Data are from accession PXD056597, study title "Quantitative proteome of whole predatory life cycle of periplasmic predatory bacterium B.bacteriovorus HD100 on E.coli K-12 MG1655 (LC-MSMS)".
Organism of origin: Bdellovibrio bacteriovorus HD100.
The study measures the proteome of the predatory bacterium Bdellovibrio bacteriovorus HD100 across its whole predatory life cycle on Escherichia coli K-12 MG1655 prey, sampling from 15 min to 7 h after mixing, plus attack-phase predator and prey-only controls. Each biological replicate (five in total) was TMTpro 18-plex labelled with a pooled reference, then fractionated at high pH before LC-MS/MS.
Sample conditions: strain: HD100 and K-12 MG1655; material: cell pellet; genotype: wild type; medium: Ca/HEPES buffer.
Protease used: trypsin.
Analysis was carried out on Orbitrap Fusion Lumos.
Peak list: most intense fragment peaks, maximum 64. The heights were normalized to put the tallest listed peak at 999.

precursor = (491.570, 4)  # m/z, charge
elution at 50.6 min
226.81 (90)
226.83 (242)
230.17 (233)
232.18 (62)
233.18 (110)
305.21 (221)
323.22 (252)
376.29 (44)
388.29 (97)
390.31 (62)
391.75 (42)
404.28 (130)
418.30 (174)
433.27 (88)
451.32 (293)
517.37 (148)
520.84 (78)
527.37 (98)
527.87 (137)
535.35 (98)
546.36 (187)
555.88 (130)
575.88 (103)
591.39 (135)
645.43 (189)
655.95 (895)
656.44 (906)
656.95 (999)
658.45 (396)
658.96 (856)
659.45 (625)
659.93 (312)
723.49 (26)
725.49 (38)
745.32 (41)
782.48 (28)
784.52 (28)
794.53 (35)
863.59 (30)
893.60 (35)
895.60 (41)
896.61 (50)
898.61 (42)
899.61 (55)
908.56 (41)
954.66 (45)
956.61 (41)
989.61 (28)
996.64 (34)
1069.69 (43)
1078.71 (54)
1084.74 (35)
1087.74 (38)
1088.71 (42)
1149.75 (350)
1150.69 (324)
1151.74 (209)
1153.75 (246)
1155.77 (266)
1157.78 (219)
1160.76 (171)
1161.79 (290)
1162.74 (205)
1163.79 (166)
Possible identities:
#1 (+304.21)-AGIVHAGIGK(+304.21)K(+304.21)	90%
Modified residues: a TMTpro tag on the N-terminus, a TMTpro tag on K10 and a TMTpro tag on K11 | Chemical formula: C71[13C]21H158N18[15N]6O21 | Protein: Large ribosomal subunit protein uL1 (rplA, Q6MJ04) | Protein's organism: Bdellovibrio bacteriovorus | Neutral mass: 1962.251 Da | Residues the ladder does not order: A1-G2, I8-K10
Identified fragments:
- 659.93: y7++
- 451.32: y1
- 305.21: intact tag
- 645.43: b4
- 546.36: b3
- 591.39: y6++
- 555.88: y5++
- 527.37: y4++
- 433.27: b2
- 391.75: b5++
- 782.48: b5